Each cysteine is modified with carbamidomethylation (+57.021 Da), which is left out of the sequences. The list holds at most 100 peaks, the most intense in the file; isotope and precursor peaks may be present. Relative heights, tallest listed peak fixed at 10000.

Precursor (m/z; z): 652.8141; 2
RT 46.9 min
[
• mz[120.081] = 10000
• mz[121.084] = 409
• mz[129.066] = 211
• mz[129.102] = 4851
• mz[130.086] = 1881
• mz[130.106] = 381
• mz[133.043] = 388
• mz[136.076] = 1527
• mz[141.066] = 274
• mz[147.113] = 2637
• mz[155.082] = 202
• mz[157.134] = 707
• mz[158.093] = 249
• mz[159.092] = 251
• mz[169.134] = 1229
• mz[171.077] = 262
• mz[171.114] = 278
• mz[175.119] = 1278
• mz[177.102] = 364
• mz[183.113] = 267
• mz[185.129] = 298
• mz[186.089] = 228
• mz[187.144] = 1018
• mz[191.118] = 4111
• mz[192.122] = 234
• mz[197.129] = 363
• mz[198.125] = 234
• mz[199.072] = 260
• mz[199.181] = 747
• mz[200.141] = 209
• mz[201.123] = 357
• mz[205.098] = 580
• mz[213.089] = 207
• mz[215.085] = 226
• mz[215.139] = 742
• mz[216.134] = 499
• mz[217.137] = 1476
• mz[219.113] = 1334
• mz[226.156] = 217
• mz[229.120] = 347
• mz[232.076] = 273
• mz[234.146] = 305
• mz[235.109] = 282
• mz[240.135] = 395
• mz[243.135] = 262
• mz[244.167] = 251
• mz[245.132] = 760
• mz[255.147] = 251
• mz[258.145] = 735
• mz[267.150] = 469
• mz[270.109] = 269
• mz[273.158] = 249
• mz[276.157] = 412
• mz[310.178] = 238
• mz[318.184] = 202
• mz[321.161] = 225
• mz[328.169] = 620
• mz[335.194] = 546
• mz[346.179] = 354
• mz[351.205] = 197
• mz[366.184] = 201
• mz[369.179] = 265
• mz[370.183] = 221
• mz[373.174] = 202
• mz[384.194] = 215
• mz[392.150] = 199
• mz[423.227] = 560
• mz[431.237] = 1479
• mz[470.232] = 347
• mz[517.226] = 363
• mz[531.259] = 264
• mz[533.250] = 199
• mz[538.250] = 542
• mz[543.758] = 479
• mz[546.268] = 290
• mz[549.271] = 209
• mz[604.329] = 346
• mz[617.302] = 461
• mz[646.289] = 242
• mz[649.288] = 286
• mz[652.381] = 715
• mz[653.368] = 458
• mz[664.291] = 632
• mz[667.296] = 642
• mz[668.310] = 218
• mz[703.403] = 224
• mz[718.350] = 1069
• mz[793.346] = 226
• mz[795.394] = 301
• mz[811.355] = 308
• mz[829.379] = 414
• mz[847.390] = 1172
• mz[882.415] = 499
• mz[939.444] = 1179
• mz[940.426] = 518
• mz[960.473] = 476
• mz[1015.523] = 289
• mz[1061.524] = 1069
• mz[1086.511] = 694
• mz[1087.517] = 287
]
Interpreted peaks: {"147.113": "y1 +K", "276.157": "y2 +E", "423.227": "y3 +F", "538.250": "y4 +D", "667.296": "y5 +E", "795.394": "y6 +K", "939.444": "y8 +GS", "470.232": "y8^2", "1086.511": "y9 +F", "543.758": "y9^2", "617.302": "y10^2 +F", "219.113": "b2 +AF", "366.184": "b3 +F", "384.194": "b7^2", "882.415": "b8 +D", "129.102": "y1-H2O", "130.086": "y1-NH3", "258.145": "y2-H2O", "649.288": "y5-H2O", "191.118": "a2", "177.102": "internal-FG-CO", "198.125": "internal-SK-H2O", "205.098": "internal-FG", "216.134": "internal-SK", "255.147": "internal-GSK-H2O", "273.158": "internal-GSK", "373.174": "internal-KED", "392.150": "internal-EDF", "120.081": "imm F", "121.084": "imm F iso1", "130.106": "y1-H2O iso1", "192.122": "a2 iso1", "1087.517": "y9 iso1"}
Sequences that fit: {"AFFGSKEDFEK": "99%"}
Molecular formula: C61H85N13O19
Precursor error: +4.0 ppm
Explained intensity: 54%
Bond coverage: 9 of 10
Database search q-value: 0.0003
Species: Treponema denticola
Probably mixed in: IMTIETADAANR, 2+, precursor 653.33. Ions: y1 175.119, b2 245.132, b3 346.179, y4 431.237, y5 546.268, y7 718.350, y10 1061.524

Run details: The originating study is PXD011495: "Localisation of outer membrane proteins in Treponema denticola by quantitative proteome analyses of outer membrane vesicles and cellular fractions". Sample origin: Treponema denticola ATCC 35405. Enzymatic digestion was performed using trypsin. Setup: Q Exactive, HCD.